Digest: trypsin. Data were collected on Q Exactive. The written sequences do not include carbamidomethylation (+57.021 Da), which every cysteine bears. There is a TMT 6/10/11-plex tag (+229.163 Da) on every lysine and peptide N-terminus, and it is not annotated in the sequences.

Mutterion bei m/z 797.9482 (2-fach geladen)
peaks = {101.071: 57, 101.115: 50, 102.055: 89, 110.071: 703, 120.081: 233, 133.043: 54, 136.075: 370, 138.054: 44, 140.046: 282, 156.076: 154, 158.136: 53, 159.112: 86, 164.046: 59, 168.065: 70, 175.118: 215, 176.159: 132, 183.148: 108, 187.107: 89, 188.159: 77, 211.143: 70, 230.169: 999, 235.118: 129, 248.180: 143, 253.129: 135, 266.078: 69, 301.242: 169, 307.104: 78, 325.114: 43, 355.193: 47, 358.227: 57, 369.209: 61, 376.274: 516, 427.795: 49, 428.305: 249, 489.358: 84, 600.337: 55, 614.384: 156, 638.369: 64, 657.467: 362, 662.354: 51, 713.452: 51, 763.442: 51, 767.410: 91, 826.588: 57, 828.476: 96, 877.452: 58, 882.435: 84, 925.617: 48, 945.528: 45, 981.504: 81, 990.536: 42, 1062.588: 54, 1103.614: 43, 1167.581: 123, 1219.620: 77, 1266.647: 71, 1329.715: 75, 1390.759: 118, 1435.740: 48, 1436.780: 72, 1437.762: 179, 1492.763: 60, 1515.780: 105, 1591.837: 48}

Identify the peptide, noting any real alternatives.
#1 VVWVDEFDK (0.99)

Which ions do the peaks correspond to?
immonium E at 102.06, immonium F at 120.08, intact tag at 230.17, a1 at 301.24, y1 at 376.27, b2 at 428.31, b3 at 614.38, y3 at 638.37, b4 at 713.45, y4 at 767.41, b5 at 828.48, y5 at 882.44, y6 at 981.50, y7 at 1167.58, b8 at 1219.62, y8 at 1266.65

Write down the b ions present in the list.
b2, b3, b4, b5 and b8.